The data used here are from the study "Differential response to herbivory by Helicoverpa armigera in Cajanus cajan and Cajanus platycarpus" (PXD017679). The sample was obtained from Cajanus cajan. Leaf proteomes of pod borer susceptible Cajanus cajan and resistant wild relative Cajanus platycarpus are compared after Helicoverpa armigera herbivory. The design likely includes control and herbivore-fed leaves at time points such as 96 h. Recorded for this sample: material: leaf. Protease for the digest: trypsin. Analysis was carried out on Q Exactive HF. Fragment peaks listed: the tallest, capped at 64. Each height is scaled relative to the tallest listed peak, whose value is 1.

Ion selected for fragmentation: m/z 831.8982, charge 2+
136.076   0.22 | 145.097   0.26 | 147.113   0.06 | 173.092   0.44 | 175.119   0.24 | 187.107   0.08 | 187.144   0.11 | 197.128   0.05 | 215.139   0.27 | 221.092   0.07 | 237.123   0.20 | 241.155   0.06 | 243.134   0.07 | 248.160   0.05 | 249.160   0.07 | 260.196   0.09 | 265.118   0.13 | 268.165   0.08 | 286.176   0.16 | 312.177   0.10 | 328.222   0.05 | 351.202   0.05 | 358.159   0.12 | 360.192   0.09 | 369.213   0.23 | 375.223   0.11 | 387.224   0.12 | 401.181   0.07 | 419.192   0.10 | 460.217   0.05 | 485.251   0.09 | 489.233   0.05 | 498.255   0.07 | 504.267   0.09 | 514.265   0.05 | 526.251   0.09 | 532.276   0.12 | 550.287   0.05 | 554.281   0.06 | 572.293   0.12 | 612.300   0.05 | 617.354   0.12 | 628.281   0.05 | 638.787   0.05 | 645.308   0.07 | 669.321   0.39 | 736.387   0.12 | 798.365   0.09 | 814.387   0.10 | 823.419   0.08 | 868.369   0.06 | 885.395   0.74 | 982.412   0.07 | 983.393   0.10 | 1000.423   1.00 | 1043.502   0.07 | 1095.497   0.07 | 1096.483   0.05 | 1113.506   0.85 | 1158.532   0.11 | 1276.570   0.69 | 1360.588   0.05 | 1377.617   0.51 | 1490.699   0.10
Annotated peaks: none made
Candidate sequences: no confident match
Precursor neutral mass: 1661.782 Da